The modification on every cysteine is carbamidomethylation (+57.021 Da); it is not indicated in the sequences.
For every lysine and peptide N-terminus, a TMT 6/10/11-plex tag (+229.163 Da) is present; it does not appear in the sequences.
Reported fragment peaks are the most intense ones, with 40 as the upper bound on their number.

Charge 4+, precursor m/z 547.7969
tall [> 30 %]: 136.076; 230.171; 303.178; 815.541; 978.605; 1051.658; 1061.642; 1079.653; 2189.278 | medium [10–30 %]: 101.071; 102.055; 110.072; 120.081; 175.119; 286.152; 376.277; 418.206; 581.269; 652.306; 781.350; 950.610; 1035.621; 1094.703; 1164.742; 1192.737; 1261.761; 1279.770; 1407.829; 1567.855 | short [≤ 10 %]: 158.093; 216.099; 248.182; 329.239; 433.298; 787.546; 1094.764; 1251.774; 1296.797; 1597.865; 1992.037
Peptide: VEKYTISQEAYDQR
Certainty: 0.99
Other contenders: nothing close
Molecular formula: C91[13C]8H156N22[15N]2O31 | Explained intensity: 79% | Bonds covered: 12 of 13 | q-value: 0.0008
Assignments: 101.071 immonium Q | 102.055 immonium E | 136.076 immonium Y | 158.093 y1-NH3 | 175.119 y1 | 216.099 internal SQ | 230.171 cleaved tag | 286.152 y2-NH3 | 303.178 y2 | 329.239 b1 | 418.206 y3 | 581.269 y4 | 652.306 y5 | 781.350 y6 | 787.546 a3 | 815.541 b3 | 950.610 a4 | 978.605 b4 | 1051.658 a5 | 1061.642 b5-H2O | 1079.653 b5 | 1164.742 a6 | 1192.737 b6 | 1251.774 a7 | 1261.761 b7-H2O | 1279.770 b7 | 1407.829 b8

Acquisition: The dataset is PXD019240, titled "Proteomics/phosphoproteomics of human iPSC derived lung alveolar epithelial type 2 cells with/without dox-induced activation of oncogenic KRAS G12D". The sample comes from Homo sapiens. Recorded for this sample: strain: iPSC line with NKX2-1 GFP and SFTPC tdTomato reporters; material: iPSC-derived alveolar epithelial type 2 cells; genotype: doxycycline-inducible KRAS G12D in AAVS1; extract: whole proteome; tmt mix: doxycycline vs vehicle. Protease: trypsin. For these measurements the instrument was Q Exactive HF-X. Fragment peaks have been charge-reduced to 1+ wherever their charge could be determined.